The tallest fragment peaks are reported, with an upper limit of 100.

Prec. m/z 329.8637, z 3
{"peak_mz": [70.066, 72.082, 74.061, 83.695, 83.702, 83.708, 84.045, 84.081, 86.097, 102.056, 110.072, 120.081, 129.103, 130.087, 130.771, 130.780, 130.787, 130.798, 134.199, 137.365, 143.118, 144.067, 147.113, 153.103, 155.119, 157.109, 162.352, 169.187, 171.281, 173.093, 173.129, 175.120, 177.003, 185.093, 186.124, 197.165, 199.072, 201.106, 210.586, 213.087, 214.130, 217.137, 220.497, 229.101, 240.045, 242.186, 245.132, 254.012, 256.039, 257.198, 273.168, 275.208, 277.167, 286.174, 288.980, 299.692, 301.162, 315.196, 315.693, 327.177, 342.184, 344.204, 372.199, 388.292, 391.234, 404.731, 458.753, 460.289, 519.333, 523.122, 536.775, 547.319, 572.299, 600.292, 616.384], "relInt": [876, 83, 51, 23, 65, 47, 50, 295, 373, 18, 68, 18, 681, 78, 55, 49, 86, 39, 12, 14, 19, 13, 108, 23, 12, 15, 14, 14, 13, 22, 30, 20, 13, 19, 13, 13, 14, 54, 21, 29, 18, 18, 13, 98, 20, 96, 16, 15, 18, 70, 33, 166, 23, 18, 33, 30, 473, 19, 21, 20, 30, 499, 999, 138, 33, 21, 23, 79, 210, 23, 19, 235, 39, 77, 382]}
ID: RSGAPMIKK (confidence 0.99)
Chemical formula: C42H78N14O11S; Mass error: -0.3 ppm; Explained intensity: 78%; Bond coverage: 6 of 8; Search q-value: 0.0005; Source protein: Telomere-associated protein RIF1 (RIF1, Q5UIP0); Protein's organism: Homo sapiens
Ion assignments: b4 372.199 | imm. P 70.066 | y1-H2O 129.103 | a4 344.204 | b3 301.162 | y5 616.384 | imm. L/I 86.097 | imm. K-NH3 84.081 | y4 519.333 | y2 275.208 | y3 388.292 | y1 147.113 | int PM 229.101 | int IK 242.186 | y1-NH3 130.087 | b6 600.292 | y2-H2O 257.198 | int PM-CO 201.106 | y1++ 74.061 | a6 572.299 | a3 273.168 | int PMI 342.184 | int MI-CO 217.137 | int MI 245.132

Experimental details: Sampled organism(s): Homo sapiens. Sample details: material: ovarian tumor tissue; clinical group: high-grade serous ovarian carcinoma; extract: MHC class I immunoprecipitated peptides (W6/32). The analysis was done without digesting the sample with a protease. What were the spectra measured on? Q Exactive HF.